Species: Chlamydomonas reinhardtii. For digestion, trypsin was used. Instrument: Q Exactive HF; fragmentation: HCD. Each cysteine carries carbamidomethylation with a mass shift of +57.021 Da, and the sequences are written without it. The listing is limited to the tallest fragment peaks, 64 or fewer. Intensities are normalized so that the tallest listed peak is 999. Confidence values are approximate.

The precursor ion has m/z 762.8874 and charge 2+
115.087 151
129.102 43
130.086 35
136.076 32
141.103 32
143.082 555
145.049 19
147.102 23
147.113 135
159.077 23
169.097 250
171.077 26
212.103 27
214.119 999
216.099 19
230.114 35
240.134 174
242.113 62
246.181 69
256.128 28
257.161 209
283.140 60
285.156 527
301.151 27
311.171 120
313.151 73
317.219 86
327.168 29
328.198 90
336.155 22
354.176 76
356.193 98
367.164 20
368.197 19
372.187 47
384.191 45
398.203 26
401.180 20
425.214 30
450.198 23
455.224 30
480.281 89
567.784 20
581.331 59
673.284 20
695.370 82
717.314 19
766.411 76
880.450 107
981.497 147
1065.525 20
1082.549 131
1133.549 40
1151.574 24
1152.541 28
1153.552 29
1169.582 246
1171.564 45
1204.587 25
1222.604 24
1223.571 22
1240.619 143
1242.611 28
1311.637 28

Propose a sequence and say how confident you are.
1. AAAAASTTNANTYAVK, 0.99

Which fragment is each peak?
- 115.087: a2
- 129.102: y1-H2O
- 130.086: y1-NH3
- 136.076: Y immonium
- 143.082: b2
- 147.113: y1
- 159.077: internal AS
- 212.103: internal AAS-H2O
- 214.119: b3
- 216.099: internal TN
- 230.114: internal AAS
- 246.181: y2
- 257.161: a4
- 285.156: b4
- 301.151: internal AAAS
- 317.219: y3
- 328.198: a5
- 336.155: internal TYA
- 356.193: b5
- 401.180: internal TNAN
- 425.214: b6-H2O
- 450.198: internal ANTY
- 480.281: y4
- 581.331: y5
- 695.370: y6
- 766.411: y7
- 880.450: y8
- 981.497: y9
- 1065.525: y10-NH3
- 1082.549: y10
- 1151.574: y11-H2O
- 1152.541: y11-NH3
- 1153.552: y11-NH3 isotope
- 1169.582: y11
- 1222.604: y12-H2O
- 1240.619: y12

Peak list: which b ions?
b2, b3, b4 and b5.

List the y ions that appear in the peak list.
y1, y2, y3, y4, y5, y6, y7, y8, y9, y10, y11 and y12.